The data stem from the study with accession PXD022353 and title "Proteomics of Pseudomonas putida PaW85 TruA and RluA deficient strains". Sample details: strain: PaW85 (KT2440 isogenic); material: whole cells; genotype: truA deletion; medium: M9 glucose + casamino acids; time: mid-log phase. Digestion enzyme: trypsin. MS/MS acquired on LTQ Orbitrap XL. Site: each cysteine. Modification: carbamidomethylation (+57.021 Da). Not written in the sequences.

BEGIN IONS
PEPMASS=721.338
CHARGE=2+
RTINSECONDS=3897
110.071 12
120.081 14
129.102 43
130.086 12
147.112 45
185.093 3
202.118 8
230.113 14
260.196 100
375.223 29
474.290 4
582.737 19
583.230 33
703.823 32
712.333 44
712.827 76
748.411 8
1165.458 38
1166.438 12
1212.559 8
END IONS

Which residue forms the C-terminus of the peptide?
K, lysine.

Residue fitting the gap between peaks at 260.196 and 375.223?
The peaks are 115.027 apart, matching aspartate (D) with residue mass 115.027.

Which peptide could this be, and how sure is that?
QTSFDDHHVDIK (high, 99%)

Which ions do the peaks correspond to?
260.196 y2 | 712.827 precursor-NH3²⁺ | 147.112 y1 | 712.333 precursor-H2O²⁺ | 129.102 y1-H2O | 1165.458 b10-NH3 | 583.230 b10-NH3²⁺ | 375.223 y3 | 582.737 b10-H2O²⁺ | 120.081 imm. F | 230.113 b2 | 110.071 imm. H | 130.086 y1-NH3 | 1212.559 y10 | 202.118 a2 | 748.411 y6 | 474.290 y4

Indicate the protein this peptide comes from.
Acetyl-coenzyme A synthetase 1 (acsA1, Q88EH6), residues 57 to 68.

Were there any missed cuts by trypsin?
Count: 0.

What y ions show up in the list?
y1, y2, y3, y4, y6 and y10.

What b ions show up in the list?
b2.